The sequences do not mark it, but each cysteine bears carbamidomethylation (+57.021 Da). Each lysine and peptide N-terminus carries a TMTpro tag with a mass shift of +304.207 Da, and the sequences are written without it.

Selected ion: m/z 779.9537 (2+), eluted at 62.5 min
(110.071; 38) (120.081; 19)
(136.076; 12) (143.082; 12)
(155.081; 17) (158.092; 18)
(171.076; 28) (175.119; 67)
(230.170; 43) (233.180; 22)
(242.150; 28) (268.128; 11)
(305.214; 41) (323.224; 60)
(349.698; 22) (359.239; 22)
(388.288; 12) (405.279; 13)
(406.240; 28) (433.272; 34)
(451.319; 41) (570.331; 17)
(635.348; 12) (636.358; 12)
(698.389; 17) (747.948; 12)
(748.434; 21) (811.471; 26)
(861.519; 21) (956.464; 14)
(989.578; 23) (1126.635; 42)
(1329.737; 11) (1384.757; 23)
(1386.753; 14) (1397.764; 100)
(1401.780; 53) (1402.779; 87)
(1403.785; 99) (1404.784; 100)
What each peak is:
* 175.12 = y1 +R
* 359.24 = y3 +AI
* 635.35 = y5 +FE
* 748.43 = y6 +I
* 861.52 = y7 +I
* 989.58 = y8 +Q
* 1126.64 = y9 +H
* 433.27 = b1 +Q
* 570.33 = b2 +H
* 698.39 = b3 +Q
* 811.47 = b4 +I
* 636.36 = b8^2
* 158.09 = y1-17
* 405.28 = a1
* 110.07 = imm. H
* 120.08 = imm. F
* 305.21 = cleaved tag
Candidate: QHQIIFEAIR [firm]
Modified residues: only the fixed ones; Theoretical neutral mass: 1557.8952 Da; Mass error: -1.5 ppm; Matched intensity: 34%; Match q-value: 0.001; Protein: MAM domain-containing protein 2 (MAMDC2, Q7Z304); Precursor neutral mass: 1557.893 Da; Order not shown by the fragments: F6-E7

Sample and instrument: Sample origin: Homo sapiens. The protease used was trypsin. Acquired on Orbitrap Exploris 480 with HCD.